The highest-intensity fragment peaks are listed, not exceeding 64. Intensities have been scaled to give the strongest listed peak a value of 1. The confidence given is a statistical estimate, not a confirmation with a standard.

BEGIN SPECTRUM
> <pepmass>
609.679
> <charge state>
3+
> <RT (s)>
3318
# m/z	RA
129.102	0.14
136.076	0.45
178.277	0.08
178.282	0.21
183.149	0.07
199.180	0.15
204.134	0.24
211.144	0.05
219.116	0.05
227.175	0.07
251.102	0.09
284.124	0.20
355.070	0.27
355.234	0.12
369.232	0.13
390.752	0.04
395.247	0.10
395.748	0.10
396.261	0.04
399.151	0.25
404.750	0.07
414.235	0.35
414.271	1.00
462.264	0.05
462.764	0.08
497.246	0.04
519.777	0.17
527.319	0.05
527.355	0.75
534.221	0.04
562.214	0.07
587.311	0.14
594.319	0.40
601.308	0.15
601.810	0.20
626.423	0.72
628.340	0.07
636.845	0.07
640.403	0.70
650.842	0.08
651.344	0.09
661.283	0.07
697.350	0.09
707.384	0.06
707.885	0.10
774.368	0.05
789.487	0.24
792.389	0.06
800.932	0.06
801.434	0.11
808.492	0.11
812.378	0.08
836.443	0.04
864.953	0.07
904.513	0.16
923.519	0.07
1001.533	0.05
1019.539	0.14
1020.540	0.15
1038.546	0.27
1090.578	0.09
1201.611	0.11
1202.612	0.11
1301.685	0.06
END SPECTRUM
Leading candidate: LIKGEVPADDYVLPIGK (prob. 99%)
Molecular formula: C85H139N19O25
Matched intensity: 83%
Bond coverage: 10 of 16
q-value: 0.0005
Protein match: 2-oxoisovalerate dehydrogenase subunit beta (bfmBAB, P37941)
Protein positions: 179-195
Species: Bacillus subtilis
Stretches of unproven order: K3-V6, P14-I15, G16-K17
Interpreted peaks:
y2: 204.134
y4: 414.271
y5: 527.355
y6: 626.423
y7: 789.487
y7++: 395.247
y8: 904.513
y9: 1019.539
y10: 1090.578
y11++: 594.319
y15++: 800.932
b2: 227.175
b6: 640.403
b7++: 369.232
b8: 808.492
b8++: 404.750
b9: 923.519
b9++: 462.264
b10: 1038.546
b10++: 519.777
b11: 1201.611
b11++: 601.308
b12++: 650.842
b13++: 707.384
y1-H2O: 129.102
y4-H2O: 396.261
y9-H2O: 1001.533
b8-H2O++: 395.748
b10-H2O: 1020.540
a2: 199.180
LP-CO internal: 183.149
LP internal: 211.144
PAD internal: 284.124
PADD internal: 399.151
KGEV internal: 414.235
PADDY internal: 562.214
PADDYV internal: 661.283
Y immonium: 136.076
b11++ M+1: 601.810
b12++ M+1: 651.344
b13++ M+1: 707.885
y15++ M+1: 801.434
b11 M+1: 1202.612

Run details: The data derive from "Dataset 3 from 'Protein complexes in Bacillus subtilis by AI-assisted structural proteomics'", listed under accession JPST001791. Organism(s): Bacillus subtilis subsp. subtilis str. 168. Conditions of this sample: strain: 168; material: cells, soluble proteome; treatment: in-cell crosslinking with DSSO; extract: crosslinked peptides enriched by cation exchange and size exclusion chromatography. Proteins were proteolysed with trypsin. The experiment used Orbitrap Fusion Lumos as its mass spectrometer.